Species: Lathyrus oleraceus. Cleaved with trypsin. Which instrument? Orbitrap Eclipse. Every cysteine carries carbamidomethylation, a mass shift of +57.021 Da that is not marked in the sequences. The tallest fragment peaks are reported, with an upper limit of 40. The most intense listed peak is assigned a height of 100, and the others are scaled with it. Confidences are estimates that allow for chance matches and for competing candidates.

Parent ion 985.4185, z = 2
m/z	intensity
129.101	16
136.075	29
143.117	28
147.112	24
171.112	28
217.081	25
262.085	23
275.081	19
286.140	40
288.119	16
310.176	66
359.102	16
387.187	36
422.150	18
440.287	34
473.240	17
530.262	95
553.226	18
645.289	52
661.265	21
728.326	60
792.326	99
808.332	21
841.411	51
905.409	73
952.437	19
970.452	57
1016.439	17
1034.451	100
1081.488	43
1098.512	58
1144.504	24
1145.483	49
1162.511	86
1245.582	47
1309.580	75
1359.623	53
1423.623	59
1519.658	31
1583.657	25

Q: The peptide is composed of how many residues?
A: Residue count: 16.

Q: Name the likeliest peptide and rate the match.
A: VADTCNFQEIM(ox)DGYYK - 0.99

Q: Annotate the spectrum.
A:
mz,ion
129.101,y1-H2O
136.075,imm(Y)
143.117,a2
147.112,y1
171.112,b2
217.081,internal DT
262.085,internal TC
275.081,internal CN
286.140,b3
288.119,internal ADT
310.176,y2
387.187,b4
422.150,internal CNF
473.240,y3
530.262,y4
645.289,y5
661.265,b6
728.326,y6-CH4SO
792.326,y6
808.332,b7
841.411,y7-CH4SO
905.409,y7
970.452,y8-CH4SO
1016.439,y8-H2O
1034.451,y8
1098.512,y9-CH4SO
1144.504,y9-H2O
1145.483,y9-NH3
1162.511,y9
1245.582,y10-CH4SO
1309.580,y10
1359.623,y11-CH4SO
1423.623,y11
1519.658,y12-CH4SO
1583.657,y12

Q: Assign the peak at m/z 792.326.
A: You are looking at y6 at m/z 792.326, which corresponds to the last 6 residues (MDGYYK), charge 1+.

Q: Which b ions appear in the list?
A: b2, b3, b4, b6 and b7.

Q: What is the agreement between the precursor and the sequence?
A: The calculated m/z is 985.4190, so the error is -0.5 ppm.

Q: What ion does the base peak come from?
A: Ion y8 is the peak at m/z 1034.451: the last 8 residues (EIMDGYYK), charge 1+.